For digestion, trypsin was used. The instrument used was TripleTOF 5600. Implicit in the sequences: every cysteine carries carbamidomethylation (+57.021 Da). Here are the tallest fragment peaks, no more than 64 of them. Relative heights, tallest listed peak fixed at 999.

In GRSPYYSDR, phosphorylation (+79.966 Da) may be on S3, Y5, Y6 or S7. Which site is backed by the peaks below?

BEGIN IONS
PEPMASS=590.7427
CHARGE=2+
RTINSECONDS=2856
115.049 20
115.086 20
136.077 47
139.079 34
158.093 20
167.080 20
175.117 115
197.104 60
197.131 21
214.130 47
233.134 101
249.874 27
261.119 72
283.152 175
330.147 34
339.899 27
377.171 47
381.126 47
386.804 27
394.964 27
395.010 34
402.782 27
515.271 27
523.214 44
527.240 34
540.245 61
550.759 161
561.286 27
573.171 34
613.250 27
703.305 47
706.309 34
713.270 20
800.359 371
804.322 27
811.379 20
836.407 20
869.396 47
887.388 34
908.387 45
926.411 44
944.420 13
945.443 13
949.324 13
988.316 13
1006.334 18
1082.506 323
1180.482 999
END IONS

Supporting ion data: b3 at 381.126, y5 at 703.305 and y6 at 800.359. Fit: S3, not Y5. The modification must be on S3, not on Y6, to fit b3 at 381.126, y4 at 540.245 and y6 at 800.359. Localization to S3 is in line with y3 at 377.171, y4 at 540.245 and y6 at 800.359; localization to S7 is not. The location is S3: GRS[Phospho]PYYSDR.

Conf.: 99%
What each peak is: 1180.482: precursor | 800.359: y6 | 283.152: b3-H3PO4 | 175.117: y1 | 540.245: y4 | 197.104: b2-NH3 | 136.077: immonium Y | 214.130: b2 | 377.171: y3 | 381.126: b3 | 703.305: y5 | 869.396: y7-H3PO4 | 908.387: b8-H3PO4 | 523.214: y4-NH3 | 804.322: b6 | 158.093: y1-NH3